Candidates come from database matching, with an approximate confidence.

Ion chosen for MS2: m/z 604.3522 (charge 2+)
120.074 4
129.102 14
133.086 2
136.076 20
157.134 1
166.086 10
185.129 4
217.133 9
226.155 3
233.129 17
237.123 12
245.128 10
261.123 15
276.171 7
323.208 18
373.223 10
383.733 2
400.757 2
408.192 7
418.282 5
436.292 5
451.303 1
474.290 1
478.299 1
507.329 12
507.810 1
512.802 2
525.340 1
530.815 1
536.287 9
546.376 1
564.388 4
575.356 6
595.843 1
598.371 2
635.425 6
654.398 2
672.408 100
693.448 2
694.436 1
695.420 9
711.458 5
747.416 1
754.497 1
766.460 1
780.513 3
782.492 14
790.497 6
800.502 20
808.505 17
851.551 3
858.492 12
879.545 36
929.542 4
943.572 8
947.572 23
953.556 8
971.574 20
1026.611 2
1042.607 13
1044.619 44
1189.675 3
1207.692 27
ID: YPFKPPKIAF (near certain)
Modifications: none; Chemical formula: C63H90N12O12; Matched intensity: 76%; Bonds covered: 9 of 9; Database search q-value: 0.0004; Protein: Ubiquitin-conjugating enzyme E2 D1 (UBE2D1, P51668); Location: 60-69; Organism: Homo sapiens; Measured neutral mass: 1206.690 Da; Order not shown by the fragments: none
Ion assignments: imm(Y) 136.08; IA-28 internal 157.13; y1 166.09; IA internal 185.13; PF-28 internal 217.13; KP internal 226.16; a2 233.13; y2 237.12; PF internal 245.13; b2 261.12; FK internal 276.17; KPP internal 323.21; PFK internal 373.22; y7(2+) 400.76; b3 408.19; PPKI internal 436.29; KPPK internal 451.30; y8(2+) 474.29; y4 478.30; PPKIA internal 507.33; b9-18(2+) 512.80; b4 536.29; y5 575.36; y6 672.41; PFKPPK internal 695.42; y7 800.50; b7 858.49; a8 943.57; y8 947.57; b8-18 953.56; b8 971.57; b9 1042.61; y9 1044.62; precursor 1207.69

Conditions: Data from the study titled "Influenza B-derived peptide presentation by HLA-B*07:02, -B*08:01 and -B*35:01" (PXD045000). This one is from Homo sapiens. Enzyme: none (no digestion step). Measured on Q Exactive.